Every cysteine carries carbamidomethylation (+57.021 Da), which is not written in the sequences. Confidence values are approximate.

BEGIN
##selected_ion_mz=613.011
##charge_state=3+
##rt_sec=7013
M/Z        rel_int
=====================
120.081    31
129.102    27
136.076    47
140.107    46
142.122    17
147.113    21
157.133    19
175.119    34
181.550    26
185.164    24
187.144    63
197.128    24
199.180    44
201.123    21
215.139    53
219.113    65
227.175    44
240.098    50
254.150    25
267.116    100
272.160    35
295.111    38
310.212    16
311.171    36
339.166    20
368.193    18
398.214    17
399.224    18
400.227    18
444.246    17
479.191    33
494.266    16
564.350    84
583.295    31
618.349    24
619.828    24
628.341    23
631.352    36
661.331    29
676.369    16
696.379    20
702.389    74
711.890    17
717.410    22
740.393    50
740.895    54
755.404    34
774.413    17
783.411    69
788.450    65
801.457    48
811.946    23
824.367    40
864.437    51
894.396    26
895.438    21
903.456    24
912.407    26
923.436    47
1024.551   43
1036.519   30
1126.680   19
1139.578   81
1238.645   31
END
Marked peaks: 129.102 [y_1-H2O] | 147.113 [y_1] | 187.144 [a_2] | 197.128 [b_2-H2O] | 215.139 [b_2] | 254.150 [internal LSA-H2O] | 272.160 [internal LSA] | 310.212 [b_3-H2O] | 398.214 [y_4] | 399.224 [internal ALVD] | 583.295 [y_6] | 619.828 [y_12++] | 676.369 [y_13++] | 696.379 [y_7] | 711.890 [y_14++] | 755.404 [y_15++] | 783.411 [y_8] | 811.946 [y_16++] | 1024.551 [y_10] | 1139.578 [y_11] | 1238.645 [y_12]
Suggested sequence: LTLSALVDGK[Propionyl]SINAGGHK (confidence 0.90)
Elemental formula: C80H137N23O26; Calculated mass: 1836.0105 Da; Intensity explained: 30%; Cleavages seen: 12 of 17; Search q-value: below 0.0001; Species: Homo sapiens; Residues whose order the peaks leave open: L1-T2, G9-K10, N13-A14, G15-H17

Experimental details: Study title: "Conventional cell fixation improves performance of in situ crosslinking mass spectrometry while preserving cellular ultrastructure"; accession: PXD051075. Organisms in this study: Escherichia coli and Homo sapiens. The sample: strain: A549; material: cells; treatment: 4% formaldehyde fixation; dose: 1 mM labeling reagent; time: 30 min labeling; medium: Ham's F-12K with 10% FBS. Proteins were subjected to digestion with trypsin. Precursors were fragmented using HCD; instrument: Orbitrap Eclipse.